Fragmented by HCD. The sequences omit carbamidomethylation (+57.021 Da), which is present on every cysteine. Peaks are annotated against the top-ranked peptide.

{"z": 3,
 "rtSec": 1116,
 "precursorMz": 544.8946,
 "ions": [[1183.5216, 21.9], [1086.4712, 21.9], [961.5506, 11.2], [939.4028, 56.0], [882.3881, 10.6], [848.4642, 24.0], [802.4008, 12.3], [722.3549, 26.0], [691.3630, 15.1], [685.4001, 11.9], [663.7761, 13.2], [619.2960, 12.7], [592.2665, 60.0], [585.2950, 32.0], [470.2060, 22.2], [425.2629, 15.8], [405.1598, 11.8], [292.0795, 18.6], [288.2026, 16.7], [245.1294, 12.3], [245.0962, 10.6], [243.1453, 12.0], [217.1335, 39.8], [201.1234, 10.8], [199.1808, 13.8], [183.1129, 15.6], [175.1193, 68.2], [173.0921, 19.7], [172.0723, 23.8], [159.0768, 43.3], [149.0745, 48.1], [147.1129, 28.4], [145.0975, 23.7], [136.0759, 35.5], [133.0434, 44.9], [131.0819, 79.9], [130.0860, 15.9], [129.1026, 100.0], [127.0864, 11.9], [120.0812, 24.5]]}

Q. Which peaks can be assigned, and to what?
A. 175.12 y1 | 288.20 y2 | 425.26 y3 | 585.30 y4 | 722.35 y5 | 882.39 y6 | 939.40 y7 | 470.21 y7^2 | 1086.47 y8 | 1183.52 y9 | 592.27 y9^2 | 159.08 b2 | 663.78 y10-NH3^2 | 131.08 a2 | 217.13 int PF-CO | 245.13 int PF | 292.08 int MC | 405.16 int CPF | 120.08 Imm-F | 133.04 Imm-C(cam)

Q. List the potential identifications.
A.
- SAMCPFGCHCHLR (confidence 0.99)

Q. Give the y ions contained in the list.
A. y1, y2, y3, y4, y5, y6, y7, y8 and y9.